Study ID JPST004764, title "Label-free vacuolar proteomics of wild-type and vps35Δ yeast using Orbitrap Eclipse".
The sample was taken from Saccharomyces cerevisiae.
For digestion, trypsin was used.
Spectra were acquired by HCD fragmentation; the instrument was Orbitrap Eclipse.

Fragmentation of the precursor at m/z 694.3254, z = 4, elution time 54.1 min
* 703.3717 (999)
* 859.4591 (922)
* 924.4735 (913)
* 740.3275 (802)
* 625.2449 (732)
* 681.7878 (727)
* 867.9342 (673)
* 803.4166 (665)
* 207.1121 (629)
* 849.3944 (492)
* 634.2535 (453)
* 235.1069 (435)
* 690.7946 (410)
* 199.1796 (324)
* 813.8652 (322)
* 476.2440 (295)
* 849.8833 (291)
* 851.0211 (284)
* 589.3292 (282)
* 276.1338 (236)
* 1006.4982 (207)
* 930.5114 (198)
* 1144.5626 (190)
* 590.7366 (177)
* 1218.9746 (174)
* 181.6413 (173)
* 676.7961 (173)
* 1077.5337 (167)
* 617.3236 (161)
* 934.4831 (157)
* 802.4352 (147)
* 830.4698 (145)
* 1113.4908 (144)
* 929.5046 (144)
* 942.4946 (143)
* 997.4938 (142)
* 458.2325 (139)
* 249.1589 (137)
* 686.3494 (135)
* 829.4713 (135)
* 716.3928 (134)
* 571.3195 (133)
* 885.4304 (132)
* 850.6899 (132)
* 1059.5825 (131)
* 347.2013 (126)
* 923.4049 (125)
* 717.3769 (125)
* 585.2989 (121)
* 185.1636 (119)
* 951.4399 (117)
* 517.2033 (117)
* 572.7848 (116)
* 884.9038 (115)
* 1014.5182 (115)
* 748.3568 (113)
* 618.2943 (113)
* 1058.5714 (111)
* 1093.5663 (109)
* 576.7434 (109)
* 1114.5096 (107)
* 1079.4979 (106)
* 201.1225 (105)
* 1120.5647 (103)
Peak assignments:
mz,ion
703.3717,y6+
859.4591,y8+
740.3275,b13++
625.2449,b11-H2O++
681.7878,b12-H2O++
207.1121,int(FS-CO)
849.3944,b15++
634.2535,b11++
235.1069,int(FS)
690.7946,b12++
813.8652,b14++
476.2440,y4+
589.3292,y5+
1006.4982,y9+
590.7366,b10++
1077.5337,y10+
802.4352,y7+
942.4946,y9-CH4SO+
458.2325,y4-H2O+
686.3494,y6-NH3+
571.3195,y5-H2O+
347.2013,y3+
517.2033,b9++
884.9038,b16++
201.1225,int(SI)
Likeliest peptide: DVHDGHEENFSIVFAAM[Oxidation]GVNLETAR
Est. probability: 99%
Molecular formula: C119H180N34O41S
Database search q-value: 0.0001
Protein match: V-type proton ATPase subunit B (VMA2, P16140)